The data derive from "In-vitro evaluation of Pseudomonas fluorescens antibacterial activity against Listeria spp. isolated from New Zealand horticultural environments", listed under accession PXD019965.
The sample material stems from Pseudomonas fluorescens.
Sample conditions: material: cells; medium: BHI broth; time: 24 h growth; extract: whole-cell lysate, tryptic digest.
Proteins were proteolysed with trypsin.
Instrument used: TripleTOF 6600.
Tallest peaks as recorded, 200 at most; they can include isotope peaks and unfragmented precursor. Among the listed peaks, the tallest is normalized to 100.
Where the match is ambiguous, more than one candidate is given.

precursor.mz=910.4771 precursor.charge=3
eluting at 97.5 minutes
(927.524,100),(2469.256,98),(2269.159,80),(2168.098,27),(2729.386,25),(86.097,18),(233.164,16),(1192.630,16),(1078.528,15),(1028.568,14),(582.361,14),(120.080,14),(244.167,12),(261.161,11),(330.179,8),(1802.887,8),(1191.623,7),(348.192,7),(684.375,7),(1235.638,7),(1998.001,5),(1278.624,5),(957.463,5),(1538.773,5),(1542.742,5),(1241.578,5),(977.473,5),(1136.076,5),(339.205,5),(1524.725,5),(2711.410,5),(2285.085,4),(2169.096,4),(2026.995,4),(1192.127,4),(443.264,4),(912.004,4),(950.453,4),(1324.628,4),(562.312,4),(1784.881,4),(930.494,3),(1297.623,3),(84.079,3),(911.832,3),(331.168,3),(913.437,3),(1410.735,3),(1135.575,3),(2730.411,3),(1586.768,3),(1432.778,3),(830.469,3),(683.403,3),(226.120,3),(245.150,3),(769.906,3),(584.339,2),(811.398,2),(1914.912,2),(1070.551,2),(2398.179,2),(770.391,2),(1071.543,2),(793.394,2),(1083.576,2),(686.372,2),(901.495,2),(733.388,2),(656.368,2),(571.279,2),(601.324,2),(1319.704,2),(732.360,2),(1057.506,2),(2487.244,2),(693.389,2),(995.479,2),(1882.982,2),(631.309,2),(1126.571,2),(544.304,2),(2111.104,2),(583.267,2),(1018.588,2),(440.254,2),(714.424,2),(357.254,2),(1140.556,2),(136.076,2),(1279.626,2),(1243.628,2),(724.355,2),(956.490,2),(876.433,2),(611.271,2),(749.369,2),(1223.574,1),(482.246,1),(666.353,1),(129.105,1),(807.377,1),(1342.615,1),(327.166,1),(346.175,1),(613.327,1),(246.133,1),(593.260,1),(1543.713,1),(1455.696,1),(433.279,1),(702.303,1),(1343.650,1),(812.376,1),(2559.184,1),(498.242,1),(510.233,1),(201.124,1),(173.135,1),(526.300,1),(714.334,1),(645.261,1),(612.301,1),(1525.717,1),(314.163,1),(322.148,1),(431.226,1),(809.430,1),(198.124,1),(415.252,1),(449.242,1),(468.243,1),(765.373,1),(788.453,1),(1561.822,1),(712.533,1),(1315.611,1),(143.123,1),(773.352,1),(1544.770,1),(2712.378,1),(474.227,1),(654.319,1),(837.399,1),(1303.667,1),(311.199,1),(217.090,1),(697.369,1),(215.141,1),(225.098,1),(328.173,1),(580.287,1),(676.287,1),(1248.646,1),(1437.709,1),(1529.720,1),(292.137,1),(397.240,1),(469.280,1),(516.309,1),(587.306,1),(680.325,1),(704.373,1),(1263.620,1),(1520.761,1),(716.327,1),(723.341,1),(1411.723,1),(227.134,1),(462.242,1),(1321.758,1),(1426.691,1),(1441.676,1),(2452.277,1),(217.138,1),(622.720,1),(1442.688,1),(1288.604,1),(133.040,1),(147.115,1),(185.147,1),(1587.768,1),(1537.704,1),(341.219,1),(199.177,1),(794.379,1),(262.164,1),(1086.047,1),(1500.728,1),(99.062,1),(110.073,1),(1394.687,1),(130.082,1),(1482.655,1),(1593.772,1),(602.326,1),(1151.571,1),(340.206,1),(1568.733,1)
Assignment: LFSITGLDSHPELQYTPFTPQIPK
Certainty: 99%
Elemental formula: C128H193N29O37
Theoretical neutral mass: 2728.4112 Da
Mass error: -0.6 ppm
Share of listed intensity explained: 64%
Residues the ladder does not order: L1-F2, S9-P11, P20-Q21
Peak identities:
147.115	y1
244.167	y2
357.254	y3
582.361	y5
683.403	y6
830.469	y7
927.524	y8
1028.568	y9
1191.623	y10
1319.704	y11
1432.778	y12
1561.822	y13
1882.982	y16
1998.001	y17
2111.104	y18
2168.098	y19
2269.159	y20
2469.256	y22
261.161	b2
348.192	b3
562.312	b5
1297.623	b12
1410.735	b13
1538.773	b14
769.906	b14++
1802.887	b16
1243.628	b22++
227.134	y2-NH3
1544.770	y13-NH3
1126.571	y20-NH3++
2452.277	y22-NH3
330.179	b3-H2O
443.264	b4-H2O
544.304	b5-H2O
601.324	b6-H2O
714.424	b7-H2O
1520.761	b14-H2O
1784.881	b16-H2O
233.164	a2
198.124	internal-PQ-CO
201.124	internal-SI
215.141	internal-IT
225.098	internal-SH
226.120	internal-PQ
322.148	internal-SHP
327.166	internal-TPQ
339.205	internal-PQI
346.175	internal-TPF
449.242	internal-FSIT
468.243	internal-PELQ
631.309	internal-PELQY
684.375	internal-PFTPQI
732.360	internal-PELQYT
86.097	imm(L/I)
110.073	imm(H)
120.080	imm(F)
136.076	imm(Y)
262.164	b2 13C
340.206	internal-PQI 13C
602.326	b6-H2O 13C
2169.096	y19 13C